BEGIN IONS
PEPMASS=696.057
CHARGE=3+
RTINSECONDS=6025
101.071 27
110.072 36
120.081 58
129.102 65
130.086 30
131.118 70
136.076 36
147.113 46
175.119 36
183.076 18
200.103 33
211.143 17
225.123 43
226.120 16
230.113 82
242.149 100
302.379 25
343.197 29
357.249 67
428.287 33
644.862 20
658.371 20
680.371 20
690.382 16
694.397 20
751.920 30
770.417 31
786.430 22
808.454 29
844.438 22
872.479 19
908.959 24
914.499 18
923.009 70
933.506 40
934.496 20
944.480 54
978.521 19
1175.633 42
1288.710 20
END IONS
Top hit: IQTQIDVINKFQTEAPLK, probability 99%
Modified residues: none; Monoisotopic mass: 2085.1470 Da; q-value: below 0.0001; Protein: Calcium-transporting ATPase (Atp2b4, E9Q828); Residues whose order the peaks leave open: I1-Q2, N9-K10, T13-E14, P16-L17
Ions assigned:
- 242.149: b(2)
- 230.113: internal QT
- 923.009: y(16)^2
- 357.249: y(3)
- 129.102: y(1)-H2O
- 120.081: immonium F
- 147.113: y(1)
- 225.123: b(2)-NH3
- 1175.633: y(10)
- 933.506: y(8)
- 428.287: y(4)
- 130.086: y(1)-NH3
- 751.920: y(13)^2
- 808.454: y(14)^2
- 343.197: b(3)
- 101.071: immonium Q
- 786.430: y(7)
- 644.862: y(11)^2
- 1288.710: y(11)
- 658.371: y(6)
- 934.496: y(8) M+1
- 694.397: y(12)^2
- 978.521: y(17)-NH3^2
- 872.479: y(15)^2
- 914.499: y(16)-NH3^2
- 211.143: internal PL
- 690.382: prec-NH3^3

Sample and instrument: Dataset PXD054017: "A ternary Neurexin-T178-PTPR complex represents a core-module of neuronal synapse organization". Organisms in this study: Mus musculus and Rattus norvegicus. Sample conditions: material: brain membrane fraction; treatment: none (input membranes); method: Q Exactive HF-X, HCD top25. The peptides result from digestion with trypsin. The fragmentation method was HCD.